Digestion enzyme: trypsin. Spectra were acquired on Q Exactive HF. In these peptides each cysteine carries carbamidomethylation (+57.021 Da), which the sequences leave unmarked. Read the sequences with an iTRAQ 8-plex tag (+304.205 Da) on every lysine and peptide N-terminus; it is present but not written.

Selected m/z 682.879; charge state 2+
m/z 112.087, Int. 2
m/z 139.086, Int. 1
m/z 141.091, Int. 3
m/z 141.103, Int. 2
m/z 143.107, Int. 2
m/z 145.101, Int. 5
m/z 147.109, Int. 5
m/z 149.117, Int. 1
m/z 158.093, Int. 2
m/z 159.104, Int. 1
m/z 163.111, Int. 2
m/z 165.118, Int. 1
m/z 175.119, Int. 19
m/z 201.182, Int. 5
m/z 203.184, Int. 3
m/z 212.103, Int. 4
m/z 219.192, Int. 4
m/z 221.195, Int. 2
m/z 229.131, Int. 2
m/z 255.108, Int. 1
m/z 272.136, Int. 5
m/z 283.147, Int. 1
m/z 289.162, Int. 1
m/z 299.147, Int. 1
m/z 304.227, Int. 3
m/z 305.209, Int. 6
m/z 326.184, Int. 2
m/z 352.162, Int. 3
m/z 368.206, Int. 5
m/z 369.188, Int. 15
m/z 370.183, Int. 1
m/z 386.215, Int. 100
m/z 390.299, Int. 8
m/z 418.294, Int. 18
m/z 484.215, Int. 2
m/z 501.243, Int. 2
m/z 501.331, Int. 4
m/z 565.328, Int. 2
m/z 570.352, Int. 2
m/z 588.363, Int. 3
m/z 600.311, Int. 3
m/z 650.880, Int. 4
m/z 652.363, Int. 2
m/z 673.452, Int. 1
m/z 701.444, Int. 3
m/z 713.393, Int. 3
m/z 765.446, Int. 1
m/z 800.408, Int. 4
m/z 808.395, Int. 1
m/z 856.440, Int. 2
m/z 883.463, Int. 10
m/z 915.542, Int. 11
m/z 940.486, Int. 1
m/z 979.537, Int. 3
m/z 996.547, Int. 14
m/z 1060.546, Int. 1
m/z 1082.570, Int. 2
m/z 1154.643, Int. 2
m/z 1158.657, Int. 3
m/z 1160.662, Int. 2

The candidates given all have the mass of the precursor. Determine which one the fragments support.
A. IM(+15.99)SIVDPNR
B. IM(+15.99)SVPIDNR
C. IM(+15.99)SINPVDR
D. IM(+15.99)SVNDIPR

Which one? A, IM(+15.99)SIVDPNR. b and y ions that find a matching peak: 11 for A, 6 for B, 7 for C and 5 for D.

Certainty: 99%
Fragment annotation: 112.087 (imm(R-NH3)), 158.093 (y1-NH3), 175.119 (y1), 212.103 (internal PN), 272.136 (y2-NH3), 289.162 (y2), 368.206 (y3-H2O), 369.188 (y3-NH3), 386.215 (y3), 390.299 (a1), 418.294 (b1), 484.215 (y4-NH3), 501.243 (y4), 501.331 (b2-CH4SO), 565.328 (b2), 588.363 (b3-CH4SO), 600.311 (y5), 650.880 (p-CH4SO^2), 652.363 (b3), 701.444 (b4-CH4SO), 713.393 (y6), 765.446 (b4), 883.463 (y8-CH4SO), 915.542 (b6-CH4SO), 979.537 (b6)